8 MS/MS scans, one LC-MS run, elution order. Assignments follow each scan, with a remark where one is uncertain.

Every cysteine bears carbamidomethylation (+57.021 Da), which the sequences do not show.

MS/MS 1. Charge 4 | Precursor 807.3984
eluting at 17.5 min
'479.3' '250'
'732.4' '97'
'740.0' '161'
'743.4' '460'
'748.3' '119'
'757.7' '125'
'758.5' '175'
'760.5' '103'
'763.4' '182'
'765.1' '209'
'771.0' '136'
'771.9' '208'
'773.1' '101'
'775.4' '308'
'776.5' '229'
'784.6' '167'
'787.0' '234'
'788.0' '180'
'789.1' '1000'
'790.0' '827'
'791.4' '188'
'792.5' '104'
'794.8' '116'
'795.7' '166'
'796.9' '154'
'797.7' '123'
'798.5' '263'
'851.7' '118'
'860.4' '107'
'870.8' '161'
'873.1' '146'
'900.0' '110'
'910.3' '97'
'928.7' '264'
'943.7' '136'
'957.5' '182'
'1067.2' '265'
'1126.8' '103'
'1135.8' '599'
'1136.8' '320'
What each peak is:
732.4 → y10
789.1 → y11
860.4 → y12
957.5 → y13
943.7 → y22++
928.7 → y33+++
1067.2 → b24++
1135.8 → b25++
787.0 → y28+++ or y19-H2O++
851.7 → y30+++ or b29+++
870.8 → y31+++ or b30+++
Putative IDs:
- GLTTASSGHGSSAAGVTPPRPATAHPAGGGGGGGGSAR: very likely
Theoretical neutral mass: 3225.5624 Da | Precursor error: +0.7 ppm | Species: Chlamydomonas reinhardtii

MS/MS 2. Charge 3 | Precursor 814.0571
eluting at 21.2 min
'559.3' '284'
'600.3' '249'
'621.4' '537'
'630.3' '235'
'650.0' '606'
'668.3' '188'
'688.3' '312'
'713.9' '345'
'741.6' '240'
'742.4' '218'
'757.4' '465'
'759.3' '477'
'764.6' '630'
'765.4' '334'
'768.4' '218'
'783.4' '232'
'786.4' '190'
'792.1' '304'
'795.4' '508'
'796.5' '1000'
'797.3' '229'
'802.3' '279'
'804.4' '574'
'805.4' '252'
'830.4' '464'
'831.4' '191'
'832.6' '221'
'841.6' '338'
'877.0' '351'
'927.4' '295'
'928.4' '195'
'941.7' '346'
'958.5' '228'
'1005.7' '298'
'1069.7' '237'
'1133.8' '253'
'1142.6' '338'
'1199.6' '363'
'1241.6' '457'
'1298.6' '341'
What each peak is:
559.3 → y4
841.6 → y19++
877.0 → y20++
688.3 → b8
759.3 → b9
830.4 → b10
941.7 → b24++
1005.7 → b25++
1069.7 → b26++
1133.8 → b27++
600.3 → b7-NH3
802.3 → a10
831.4 → b10 isotope
Putative IDs:
- DGSGDGQAAAAAAAAAAAAAAAAQQQQR: long shot

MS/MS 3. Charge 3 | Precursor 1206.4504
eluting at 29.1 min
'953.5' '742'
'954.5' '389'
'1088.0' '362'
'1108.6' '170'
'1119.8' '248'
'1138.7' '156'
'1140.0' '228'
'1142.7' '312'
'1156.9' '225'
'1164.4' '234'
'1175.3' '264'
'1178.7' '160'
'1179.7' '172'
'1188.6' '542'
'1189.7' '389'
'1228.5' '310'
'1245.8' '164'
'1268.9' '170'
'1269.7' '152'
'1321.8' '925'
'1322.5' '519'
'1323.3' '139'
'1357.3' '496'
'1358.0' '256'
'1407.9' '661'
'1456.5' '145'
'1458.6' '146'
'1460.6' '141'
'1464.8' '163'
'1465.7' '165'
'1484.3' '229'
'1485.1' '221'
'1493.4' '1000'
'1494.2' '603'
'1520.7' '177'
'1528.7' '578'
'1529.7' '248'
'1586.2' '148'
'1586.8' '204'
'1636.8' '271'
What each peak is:
1179.7 → y10
1228.5 → y20++
1321.8 → y22++
1357.3 → y23++
1407.9 → y24++
1464.8 → y25++
1493.4 → y26++
1528.7 → y27++
1586.2 → y28++
1636.8 → y29++
Putative IDs:
- ESETDAGNTAGEEDEEEEEEEEEEEGDDKKDD: very likely
Theoretical neutral mass: 3616.3100 Da | Precursor error: +5.4 ppm | Species: Chlamydomonas reinhardtii

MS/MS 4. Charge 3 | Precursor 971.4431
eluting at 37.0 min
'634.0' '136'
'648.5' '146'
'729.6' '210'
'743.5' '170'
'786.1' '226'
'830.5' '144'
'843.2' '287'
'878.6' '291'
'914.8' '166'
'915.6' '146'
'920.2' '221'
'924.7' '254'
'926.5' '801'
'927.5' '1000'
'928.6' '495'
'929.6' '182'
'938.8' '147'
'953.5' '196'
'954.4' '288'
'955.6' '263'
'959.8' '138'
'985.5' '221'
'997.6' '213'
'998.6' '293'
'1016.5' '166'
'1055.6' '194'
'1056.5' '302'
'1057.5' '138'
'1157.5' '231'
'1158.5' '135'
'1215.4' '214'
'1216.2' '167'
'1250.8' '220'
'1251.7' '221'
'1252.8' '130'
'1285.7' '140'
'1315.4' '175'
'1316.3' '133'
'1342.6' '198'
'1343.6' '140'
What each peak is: nothing assigned
Putative IDs: unknown

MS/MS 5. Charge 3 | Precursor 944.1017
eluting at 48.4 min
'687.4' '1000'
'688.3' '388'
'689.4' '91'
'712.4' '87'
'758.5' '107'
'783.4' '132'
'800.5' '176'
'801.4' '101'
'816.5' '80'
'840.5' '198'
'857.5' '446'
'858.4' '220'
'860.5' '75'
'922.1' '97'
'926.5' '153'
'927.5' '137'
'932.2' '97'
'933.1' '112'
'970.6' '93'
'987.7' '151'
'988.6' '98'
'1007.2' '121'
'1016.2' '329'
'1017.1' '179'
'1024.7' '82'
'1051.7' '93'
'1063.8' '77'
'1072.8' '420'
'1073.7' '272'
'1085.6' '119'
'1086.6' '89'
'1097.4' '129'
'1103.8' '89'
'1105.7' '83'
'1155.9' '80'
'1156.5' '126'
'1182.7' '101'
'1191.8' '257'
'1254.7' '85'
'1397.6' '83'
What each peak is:
687.4 → y7
800.5 → y8
857.5 → y9
970.6 → y10
1085.6 → y11
932.2 → y20++
1024.7 → y23++
712.4 → b11
783.4 → b12
840.5 → b13
1097.4 → b16
1397.6 → b20
1016.2 → b27++
1072.8 → b28++
922.1 → b25-H2O++
1007.2 → b27-H2O++
1063.8 → b28-H2O++
688.3 → y7 isotope
801.4 → y8 isotope
858.4 → y9 isotope
1086.6 → y11 isotope
Putative IDs:
- GGAAGGAAGAAAGGAEGGDAGGSFDIGLPGAEEGK: very likely
Theoretical neutral mass: 2829.2802 Da | Precursor error: +1.1 ppm | Species: Chlamydomonas reinhardtii

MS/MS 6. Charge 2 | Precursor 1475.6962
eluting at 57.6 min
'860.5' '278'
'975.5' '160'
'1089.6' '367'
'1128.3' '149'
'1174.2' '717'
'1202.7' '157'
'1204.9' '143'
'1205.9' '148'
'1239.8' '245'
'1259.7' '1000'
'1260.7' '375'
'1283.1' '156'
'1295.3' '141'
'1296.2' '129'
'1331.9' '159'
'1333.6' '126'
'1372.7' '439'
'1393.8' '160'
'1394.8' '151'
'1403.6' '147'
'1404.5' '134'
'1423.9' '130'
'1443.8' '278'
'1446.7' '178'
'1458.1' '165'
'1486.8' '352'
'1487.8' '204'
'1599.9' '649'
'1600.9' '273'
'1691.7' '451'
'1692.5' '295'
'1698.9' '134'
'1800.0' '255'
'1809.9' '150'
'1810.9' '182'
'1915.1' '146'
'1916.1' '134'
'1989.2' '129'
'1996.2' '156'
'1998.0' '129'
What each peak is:
860.5 → y9
975.5 → y10
1089.6 → y11
1202.7 → y12
1259.7 → y13
1372.7 → y14
1486.8 → y15
1599.9 → y16
1698.9 → y17
1800.0 → y18
1915.1 → y19
1174.2 → y23++
1239.8 → y24++
1283.1 → y25++
1691.7 → b17
1333.6 → b14-H2O
1446.7 → b15-H2O
1260.7 → y13 isotope
1487.8 → y15 isotope
1600.9 → y16 isotope
1692.5 → b17 isotope
1916.1 → y19 isotope
Putative IDs:
- SGAAVSMPGMM[Oxidation]DTVLNLGLNDACAAGLAAR: toss-up
- SGAAVSMPGM[Oxidation]MDTVLNLGLNDACAAGLAAR: toss-up
- SGAAVSM[Oxidation]PGMMDTVLNLGLNDACAAGLAAR: long shot
Too few site-determining ions to place the modification firmly.
Species: Chlamydomonas reinhardtii

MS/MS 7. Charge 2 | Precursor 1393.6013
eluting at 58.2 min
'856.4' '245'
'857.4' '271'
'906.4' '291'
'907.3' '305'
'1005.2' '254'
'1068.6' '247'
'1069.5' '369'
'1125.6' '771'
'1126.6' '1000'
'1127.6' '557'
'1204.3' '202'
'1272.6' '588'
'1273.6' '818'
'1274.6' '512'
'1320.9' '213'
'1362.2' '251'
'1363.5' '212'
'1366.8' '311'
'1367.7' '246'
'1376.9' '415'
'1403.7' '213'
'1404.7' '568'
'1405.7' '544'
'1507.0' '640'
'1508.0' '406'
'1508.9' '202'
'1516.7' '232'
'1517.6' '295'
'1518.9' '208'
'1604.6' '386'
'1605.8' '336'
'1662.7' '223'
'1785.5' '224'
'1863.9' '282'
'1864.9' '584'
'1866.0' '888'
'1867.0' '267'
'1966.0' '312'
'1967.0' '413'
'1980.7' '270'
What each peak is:
856.4 → y7
1068.6 → y9
1125.6 → y10
1272.6 → y11
1403.7 → y12
1516.7 → y13
1863.9 → y16
1320.9 → y24-H2O++
906.4 → b9-NH3
Putative IDs:
- QMGEFGGDTPYSIMFGPDICGYSTR: very likely
Theoretical neutral mass: 2785.1822 Da | Precursor error: +2.1 ppm | Species: Chlamydomonas reinhardtii

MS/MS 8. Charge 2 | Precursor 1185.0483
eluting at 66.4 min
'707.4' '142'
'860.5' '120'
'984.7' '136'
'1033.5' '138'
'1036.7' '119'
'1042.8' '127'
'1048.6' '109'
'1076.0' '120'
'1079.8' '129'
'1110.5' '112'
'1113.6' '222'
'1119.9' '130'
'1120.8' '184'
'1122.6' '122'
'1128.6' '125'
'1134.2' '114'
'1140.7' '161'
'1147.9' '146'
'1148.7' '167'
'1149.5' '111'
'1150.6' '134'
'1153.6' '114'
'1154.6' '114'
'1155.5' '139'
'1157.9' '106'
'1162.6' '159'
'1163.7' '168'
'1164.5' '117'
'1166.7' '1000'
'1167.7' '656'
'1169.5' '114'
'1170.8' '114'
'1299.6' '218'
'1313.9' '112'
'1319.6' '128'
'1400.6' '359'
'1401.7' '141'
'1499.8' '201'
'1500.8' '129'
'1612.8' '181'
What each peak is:
707.4 → y6
1113.6 → y9
1299.6 → y11
1400.6 → y12
1499.8 → y13
1612.8 → y14
1401.7 → y12 isotope
1500.8 → y13 isotope
Putative IDs:
- VVDSPCVLVTGEYGWSANMER: very likely
Theoretical neutral mass: 2368.0828 Da | Precursor error: -0.3 ppm | Species: Chlamydomonas reinhardtii

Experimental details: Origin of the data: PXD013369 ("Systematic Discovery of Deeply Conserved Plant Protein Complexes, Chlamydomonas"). The material is from Chlamydomonas reinhardtii. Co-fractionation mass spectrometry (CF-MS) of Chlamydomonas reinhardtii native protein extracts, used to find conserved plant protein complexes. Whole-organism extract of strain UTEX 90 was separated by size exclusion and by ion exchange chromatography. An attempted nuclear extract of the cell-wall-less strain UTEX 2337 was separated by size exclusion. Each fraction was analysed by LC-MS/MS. Sample conditions: run type: fraction series; material: whole cells; fraction: 50. The sample was digested using trypsin. Fragmentation: CID. Low-resolution MS/MS; allow 0.5 m/z on fragment masses.